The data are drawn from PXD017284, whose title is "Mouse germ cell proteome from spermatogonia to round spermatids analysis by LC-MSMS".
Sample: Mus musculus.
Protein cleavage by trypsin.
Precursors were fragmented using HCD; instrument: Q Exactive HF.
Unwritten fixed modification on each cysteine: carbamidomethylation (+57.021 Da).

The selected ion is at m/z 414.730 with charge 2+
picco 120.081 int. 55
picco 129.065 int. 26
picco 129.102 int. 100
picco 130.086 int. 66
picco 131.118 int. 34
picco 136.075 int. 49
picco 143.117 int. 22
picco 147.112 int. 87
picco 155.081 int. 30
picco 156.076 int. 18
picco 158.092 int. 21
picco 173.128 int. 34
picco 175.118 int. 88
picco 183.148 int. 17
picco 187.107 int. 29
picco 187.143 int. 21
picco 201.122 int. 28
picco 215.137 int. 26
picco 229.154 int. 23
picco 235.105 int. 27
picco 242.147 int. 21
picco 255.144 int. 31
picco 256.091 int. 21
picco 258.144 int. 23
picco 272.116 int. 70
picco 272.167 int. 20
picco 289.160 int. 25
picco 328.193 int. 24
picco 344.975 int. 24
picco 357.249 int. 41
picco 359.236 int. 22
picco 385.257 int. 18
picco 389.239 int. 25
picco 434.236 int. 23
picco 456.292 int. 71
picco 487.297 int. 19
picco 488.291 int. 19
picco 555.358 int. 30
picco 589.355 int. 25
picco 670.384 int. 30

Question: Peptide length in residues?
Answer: Length: 8 residues.

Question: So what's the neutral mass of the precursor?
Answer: 827.445 Da, where the mass equals 2 times (m/z − 1.00728).

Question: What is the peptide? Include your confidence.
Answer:
  ASDVALPR - 99%

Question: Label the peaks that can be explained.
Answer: y1 = 175.118, y4 = 456.292, y2-NH3 = 255.144, y6 = 670.384, y5 = 555.358, y1-NH3 = 158.092, b3-H2O = 256.091, y2 = 272.167, y3 = 385.257

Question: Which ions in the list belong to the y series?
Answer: y1, y2, y3, y4, y5 and y6.

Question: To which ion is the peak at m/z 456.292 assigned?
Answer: Assignment for m/z 456.292: y4, i.e. the last 4 residues (ALPR), charge 1+.

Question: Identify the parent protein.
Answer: Homeobox protein TGIF2 (Tgif2, Q8C0Y1), residues 100 to 107.